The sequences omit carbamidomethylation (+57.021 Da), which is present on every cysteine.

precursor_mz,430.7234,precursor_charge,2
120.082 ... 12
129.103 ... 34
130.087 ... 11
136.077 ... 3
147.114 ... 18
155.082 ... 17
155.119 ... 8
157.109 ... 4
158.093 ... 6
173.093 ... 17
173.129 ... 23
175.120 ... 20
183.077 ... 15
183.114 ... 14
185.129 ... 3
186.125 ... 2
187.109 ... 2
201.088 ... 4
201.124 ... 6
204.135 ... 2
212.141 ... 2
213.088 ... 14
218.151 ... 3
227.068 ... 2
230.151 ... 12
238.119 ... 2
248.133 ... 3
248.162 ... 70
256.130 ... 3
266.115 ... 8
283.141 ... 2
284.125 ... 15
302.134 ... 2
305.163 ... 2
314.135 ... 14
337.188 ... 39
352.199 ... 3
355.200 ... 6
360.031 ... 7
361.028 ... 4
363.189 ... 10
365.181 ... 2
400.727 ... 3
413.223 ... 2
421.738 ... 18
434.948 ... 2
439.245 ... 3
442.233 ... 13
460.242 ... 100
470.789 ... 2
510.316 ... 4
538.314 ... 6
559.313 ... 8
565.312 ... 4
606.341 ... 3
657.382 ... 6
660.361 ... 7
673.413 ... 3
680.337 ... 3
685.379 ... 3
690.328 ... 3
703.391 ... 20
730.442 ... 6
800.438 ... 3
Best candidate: EATVPDTK (confident)
Modified residues: none | Monoisotopic mass: 859.4287 Da | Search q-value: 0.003
Annotation: y1-H2O at 129.103; y1-NH3 at 130.087; y1 at 147.114; a2 at 173.093; internal TV-CO at 173.129; b2-H2O at 183.077; internal TV-H2O at 183.114; b2 at 201.088; internal TV at 201.124; internal PD at 213.088; y2-H2O at 230.151; y2 at 248.162; b3-H2O at 284.125; b3 at 302.134; internal PDT at 314.135; y3 at 363.189; y4-H2O at 442.233; y4 at 460.242; y5 at 559.313; y6 at 660.361

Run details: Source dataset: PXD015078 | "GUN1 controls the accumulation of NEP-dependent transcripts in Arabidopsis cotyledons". This one is from Arabidopsis thaliana. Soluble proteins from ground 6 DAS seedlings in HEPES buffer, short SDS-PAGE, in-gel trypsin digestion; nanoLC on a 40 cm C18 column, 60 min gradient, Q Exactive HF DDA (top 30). Experimental condition: strain: Col-0; genotype: wild type; material: seedlings (cotyledons); treatment: lincomycin; time: 6 days after sowing; extract: soluble protein fraction. Digest: trypsin.